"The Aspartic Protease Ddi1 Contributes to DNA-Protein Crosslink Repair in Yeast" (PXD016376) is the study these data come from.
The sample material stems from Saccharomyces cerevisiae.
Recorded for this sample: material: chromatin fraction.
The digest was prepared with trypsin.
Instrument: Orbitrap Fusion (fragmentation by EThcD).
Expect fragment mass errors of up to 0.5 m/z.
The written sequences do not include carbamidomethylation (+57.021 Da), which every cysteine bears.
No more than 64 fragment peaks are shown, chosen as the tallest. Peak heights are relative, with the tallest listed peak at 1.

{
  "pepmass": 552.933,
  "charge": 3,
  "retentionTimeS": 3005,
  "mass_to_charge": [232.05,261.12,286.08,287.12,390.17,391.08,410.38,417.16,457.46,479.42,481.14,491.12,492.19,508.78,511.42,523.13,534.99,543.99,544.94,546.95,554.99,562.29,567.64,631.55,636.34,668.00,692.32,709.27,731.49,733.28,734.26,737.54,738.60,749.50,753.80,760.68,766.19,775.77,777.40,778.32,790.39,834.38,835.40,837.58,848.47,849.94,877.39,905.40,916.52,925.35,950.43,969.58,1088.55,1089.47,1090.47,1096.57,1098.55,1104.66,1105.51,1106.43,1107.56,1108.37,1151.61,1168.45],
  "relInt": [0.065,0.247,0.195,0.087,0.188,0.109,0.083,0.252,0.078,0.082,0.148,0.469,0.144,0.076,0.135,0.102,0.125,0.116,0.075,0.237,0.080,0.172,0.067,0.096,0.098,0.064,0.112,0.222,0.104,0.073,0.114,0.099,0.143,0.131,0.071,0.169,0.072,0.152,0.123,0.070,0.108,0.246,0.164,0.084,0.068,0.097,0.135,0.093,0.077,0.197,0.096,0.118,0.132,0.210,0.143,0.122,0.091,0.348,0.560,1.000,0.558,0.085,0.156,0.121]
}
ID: SRETAFDTLICMGR (secure, 99%)
PTMs: only the fixed ones
Molecular formula: C68H113N21O23S2
Theoretical neutral mass: 1655.7760 Da
Explained intensity: 29%
Bonds covered: 11 of 13
Stretches of unproven order: C11-M12, G13-R14
Fragment ions: 232.05 y2, 523.13 y4, 636.34 y5, 733.28 z6, 834.38 z7, 1096.57 z9, 777.40 z13 2+, 692.32 b6, 511.42 b9 2+, 261.12 c2, 390.17 c3, 491.12 c4, 562.29 c5, 709.27 c6, 925.35 c8, 1151.61 c10, 546.95 precursor-H2O 3+